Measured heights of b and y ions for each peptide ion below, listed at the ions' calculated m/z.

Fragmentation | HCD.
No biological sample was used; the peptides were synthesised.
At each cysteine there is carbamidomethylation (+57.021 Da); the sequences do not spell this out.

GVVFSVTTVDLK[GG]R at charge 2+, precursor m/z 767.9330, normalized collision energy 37
157.097 24 b(2)+
175.119 18 y(1)+
256.166 37 b(3)+
403.234 2 b(4)+
417.257 8 y(2)+
490.266 4 b(5)+
530.341 46 y(3)+
645.368 25 y(4)+
744.436 22 y(5)+
845.484 40 y(6)+
946.532 100 y(7)+
1045.600 36 y(8)+
1132.632 64 y(9)+
1279.700 33 y(10)+
1378.769 2 y(11)+

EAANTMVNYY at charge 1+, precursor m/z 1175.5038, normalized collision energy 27
201.087 8 b(2)+
272.124 10 b(3)+
386.167 27 b(4)+
459.187 20 y(3)+
487.215 75 b(5)+
558.256 13 y(4)+
618.255 100 b(6)+
717.324 68 b(7)+
790.344 5 y(6)+
831.367 33 b(8)+
994.430 70 b(9)+

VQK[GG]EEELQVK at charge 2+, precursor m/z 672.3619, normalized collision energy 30
147.113 26 y(1)+
228.134 53 b(2)+
246.181 25 y(2)+
374.240 17 y(3)+
470.272 35 b(3)+
485.746 2 b(7)++
487.324 24 y(4)+
558.798 36 y(8)++
599.315 7 b(4)+
616.366 19 y(5)+
622.828 20 y(9)++
728.357 7 b(5)+
745.409 36 y(6)+
857.400 7 b(6)+
874.452 77 y(7)+
970.484 22 b(7)+
1098.543 10 b(8)+
1116.589 100 y(8)+
1197.611 4 b(9)+
1244.648 3 y(9)+

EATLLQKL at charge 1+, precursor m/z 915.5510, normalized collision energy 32
201.087 13 b(2)+
260.197 61 y(2)+
302.135 100 b(3)+
388.255 51 y(3)+
415.219 87 b(4)+
501.340 40 y(4)+
528.303 55 b(5)+
614.424 21 y(5)+
656.361 24 b(6)+
715.471 16 y(6)+
784.456 7 b(7)+